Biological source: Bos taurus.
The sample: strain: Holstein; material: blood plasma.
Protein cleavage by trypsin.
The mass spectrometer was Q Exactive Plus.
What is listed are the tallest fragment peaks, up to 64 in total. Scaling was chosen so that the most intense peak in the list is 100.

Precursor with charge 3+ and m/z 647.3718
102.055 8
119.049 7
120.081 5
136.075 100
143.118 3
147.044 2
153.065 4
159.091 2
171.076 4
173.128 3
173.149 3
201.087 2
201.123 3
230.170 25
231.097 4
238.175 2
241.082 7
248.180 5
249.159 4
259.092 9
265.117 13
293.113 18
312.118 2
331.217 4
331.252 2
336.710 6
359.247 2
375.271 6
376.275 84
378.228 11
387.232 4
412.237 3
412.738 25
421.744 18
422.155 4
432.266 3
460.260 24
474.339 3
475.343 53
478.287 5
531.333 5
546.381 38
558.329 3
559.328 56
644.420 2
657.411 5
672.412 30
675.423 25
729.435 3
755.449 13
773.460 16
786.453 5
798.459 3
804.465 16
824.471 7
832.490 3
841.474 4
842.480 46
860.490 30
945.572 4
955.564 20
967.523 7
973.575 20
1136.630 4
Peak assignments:
376.275 y1
475.343 y2
238.175 y2++
546.381 y3
675.423 y4
804.465 y5
967.523 y6
331.217 b1
460.260 b2
559.328 b3
672.412 b4
773.460 b5
860.490 b6
973.575 b7
1136.630 b8
359.247 y1-NH3
657.411 y4-H2O
786.453 y5-H2O
755.449 b5-H2O
842.480 b6-H2O
955.564 b7-H2O
432.266 a2
531.333 a3
644.420 a4
173.128 internal SL-CO
201.087 internal EA
201.123 internal SL
231.097 internal EE-CO
241.082 internal EE-H2O
259.092 internal EE
265.117 internal YE-CO
293.113 internal YE
422.155 internal YEE
102.055 imm. E
136.075 imm. Y
230.170 tag ion
First choice: (+229.16)-TEVLTSLYEEAVK(+229.16), confident
Mass error: +0.8 ppm
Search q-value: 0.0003
Organism: Bos taurus
Observed mass: 1939.094 Da
Residues the ladder does not order: none